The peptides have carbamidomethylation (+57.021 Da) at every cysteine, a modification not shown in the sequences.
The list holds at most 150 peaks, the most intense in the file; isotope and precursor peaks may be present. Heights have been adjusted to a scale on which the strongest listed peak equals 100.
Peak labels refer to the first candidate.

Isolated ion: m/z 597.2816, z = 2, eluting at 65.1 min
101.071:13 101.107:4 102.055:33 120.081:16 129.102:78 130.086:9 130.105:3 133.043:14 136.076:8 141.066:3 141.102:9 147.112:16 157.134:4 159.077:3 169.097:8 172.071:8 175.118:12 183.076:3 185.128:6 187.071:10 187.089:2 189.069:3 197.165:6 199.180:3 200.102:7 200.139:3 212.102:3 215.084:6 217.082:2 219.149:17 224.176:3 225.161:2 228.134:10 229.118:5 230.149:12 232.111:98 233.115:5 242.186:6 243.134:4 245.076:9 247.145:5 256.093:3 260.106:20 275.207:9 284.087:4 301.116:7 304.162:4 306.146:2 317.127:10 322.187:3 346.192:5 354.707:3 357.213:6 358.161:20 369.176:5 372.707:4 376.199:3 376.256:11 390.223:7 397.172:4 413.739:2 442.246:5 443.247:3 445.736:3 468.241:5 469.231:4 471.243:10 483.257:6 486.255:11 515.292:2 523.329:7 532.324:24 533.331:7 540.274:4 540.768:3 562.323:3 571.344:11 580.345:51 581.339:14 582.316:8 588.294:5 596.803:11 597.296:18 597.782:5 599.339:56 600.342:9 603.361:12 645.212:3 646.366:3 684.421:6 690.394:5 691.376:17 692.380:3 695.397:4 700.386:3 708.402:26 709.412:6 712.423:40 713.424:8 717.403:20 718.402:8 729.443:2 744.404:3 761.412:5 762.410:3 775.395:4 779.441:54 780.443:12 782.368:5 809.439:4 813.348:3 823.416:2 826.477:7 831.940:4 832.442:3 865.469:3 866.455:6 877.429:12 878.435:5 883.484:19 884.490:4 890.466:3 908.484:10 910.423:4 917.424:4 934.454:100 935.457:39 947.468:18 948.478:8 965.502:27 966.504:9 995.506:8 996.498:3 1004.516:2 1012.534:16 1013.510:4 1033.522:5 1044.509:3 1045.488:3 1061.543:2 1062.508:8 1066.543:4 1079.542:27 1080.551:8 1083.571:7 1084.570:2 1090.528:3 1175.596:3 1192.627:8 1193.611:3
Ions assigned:
y1 +R 175.118
y2 +F 322.187
y4 +PL 532.324
y5 +A 603.361
y6 +N 717.403
y7 +C 877.429
y8 +G 934.454
y9 +V 1033.522
b2 +CV 260.106
b3 +G 317.127
y4-NH3 515.292
y8-NH3 917.424
b6-NH3 645.212
a1 133.043
a2 232.111
imm. F 120.081
a2 isotope 233.115
y4 isotope 533.331
y6 isotope 718.402
y7 isotope 878.435
y8 isotope 935.457
Proposed peptide: CVGCNAPLFR (prob. 0.99)
Modified residues: only the fixed ones | Chemical formula: C50H80N16O14S2 | Monoisotopic mass: 1192.5481 Da | Explained intensity: 27% | Bond coverage: 8 of 9 | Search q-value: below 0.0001 | Neutral mass: 1192.549 Da | Order not fixed by the main ion series: P7-L8
Likely interfering peptide: KLDEILNGEAQGFTKK/3 at m/z 597.66, with y1 147.112, b2 242.186, y2 275.207, b3 357.213, y3 376.256, b4 486.255, y5 580.345, b5 599.339, y6 708.402, b6 712.423, y7 779.441, b8 883.484, y8 908.484, y9 965.502, b9 1012.534, y10 1079.542, b10 1083.571, y11 1192.627

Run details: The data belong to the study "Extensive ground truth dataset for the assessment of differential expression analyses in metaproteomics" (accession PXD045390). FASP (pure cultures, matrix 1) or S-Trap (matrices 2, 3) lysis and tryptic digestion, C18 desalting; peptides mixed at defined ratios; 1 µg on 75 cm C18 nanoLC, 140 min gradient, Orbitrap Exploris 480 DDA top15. Digested with trypsin. Data were collected with HCD fragmentation on Orbitrap Exploris 480.